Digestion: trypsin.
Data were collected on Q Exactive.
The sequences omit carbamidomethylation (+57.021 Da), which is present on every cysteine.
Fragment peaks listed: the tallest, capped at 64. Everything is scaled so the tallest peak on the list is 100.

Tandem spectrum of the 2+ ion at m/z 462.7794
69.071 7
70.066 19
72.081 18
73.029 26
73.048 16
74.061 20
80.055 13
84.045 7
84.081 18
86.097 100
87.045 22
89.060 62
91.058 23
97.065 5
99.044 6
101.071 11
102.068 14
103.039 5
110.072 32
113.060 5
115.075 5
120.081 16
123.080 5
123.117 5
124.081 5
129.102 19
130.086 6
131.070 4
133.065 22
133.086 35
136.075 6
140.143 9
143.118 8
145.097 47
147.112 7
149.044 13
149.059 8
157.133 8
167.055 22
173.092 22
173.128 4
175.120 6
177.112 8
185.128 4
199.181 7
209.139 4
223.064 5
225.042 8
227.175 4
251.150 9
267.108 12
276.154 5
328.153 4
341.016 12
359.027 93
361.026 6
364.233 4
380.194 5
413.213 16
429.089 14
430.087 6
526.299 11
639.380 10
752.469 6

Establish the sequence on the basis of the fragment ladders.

With m/z 462.7794 and charge 2+, the precursor has a neutral mass of 923.544 Da.

y series, C-terminal residue first, counted from water plus a proton (19.018):
y1 147.112: +128.094 = K
y2 276.154: +129.042 = E
y3 413.213: +137.059 = H
y4 526.299: +113.086 = L/I
y5 639.380: +113.081 = L/I
y6 752.469: +113.089 = L/I
MH+ minus the last y ion: 172.08 = perhaps A + T (order unknown)

What the steps support is {172.08}LLLHEK; they leave the rest open. I and L are not distinguished.

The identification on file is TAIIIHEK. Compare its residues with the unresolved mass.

Gap 172.08 -> TA (172.085)
Peptide mass: 923.544 Da (calculated).

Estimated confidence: secure
Fragment matches: 74.061 -> a1; 84.045 -> imm. E-H2O; 84.081 -> imm. K-NH3; 86.097 -> imm. L/I; 110.072 -> imm. H; 129.102 -> y1-H2O; 130.086 -> y1-NH3; 145.097 -> a2; 147.112 -> y1; 173.092 -> b2; 276.154 -> y2; 364.233 -> internal IIH; 380.194 -> internal IHE; 413.213 -> y3; 526.299 -> y4; 639.380 -> y5; 752.469 -> y6